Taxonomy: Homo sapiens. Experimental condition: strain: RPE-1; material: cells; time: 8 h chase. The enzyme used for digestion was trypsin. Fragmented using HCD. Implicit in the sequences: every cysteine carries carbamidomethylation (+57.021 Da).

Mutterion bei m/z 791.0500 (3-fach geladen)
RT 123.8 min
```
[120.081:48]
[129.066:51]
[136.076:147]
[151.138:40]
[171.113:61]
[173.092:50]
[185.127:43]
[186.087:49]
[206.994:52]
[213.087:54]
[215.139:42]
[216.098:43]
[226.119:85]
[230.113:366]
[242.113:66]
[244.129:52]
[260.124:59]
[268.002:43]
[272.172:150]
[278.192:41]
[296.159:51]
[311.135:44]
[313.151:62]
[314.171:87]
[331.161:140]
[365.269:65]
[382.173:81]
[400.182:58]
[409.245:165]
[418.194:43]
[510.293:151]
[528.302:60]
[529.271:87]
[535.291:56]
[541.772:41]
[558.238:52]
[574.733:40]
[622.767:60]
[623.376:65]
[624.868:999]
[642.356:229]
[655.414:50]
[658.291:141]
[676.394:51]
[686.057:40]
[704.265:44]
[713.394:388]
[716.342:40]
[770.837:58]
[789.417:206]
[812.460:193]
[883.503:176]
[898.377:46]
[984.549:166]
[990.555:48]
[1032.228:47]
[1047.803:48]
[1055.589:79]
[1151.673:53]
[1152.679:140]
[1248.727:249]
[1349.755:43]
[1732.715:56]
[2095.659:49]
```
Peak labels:
y2 272.172
y4 529.271
y5 642.356
y6 713.394
y7 812.460
y8 883.503
y9 984.549
y10 1055.589
y10^2 528.302
b3 260.124
b4 331.161
b5 418.194
b3-H2O 242.113
b4-H2O 313.151
b5-H2O 400.182
internal AAT-H2O 226.119
internal AAT 244.129
Candidate peptides:
1. ASTASPCNNNINAATAVALQEPR selected as M+1 (0.70)
2. ASTASPCNN(+0.98)NINAATAVALQEPR (0.05)
3. ASTASPCNNN(+0.98)INAATAVALQEPR (0.05)
4. something else (0.20)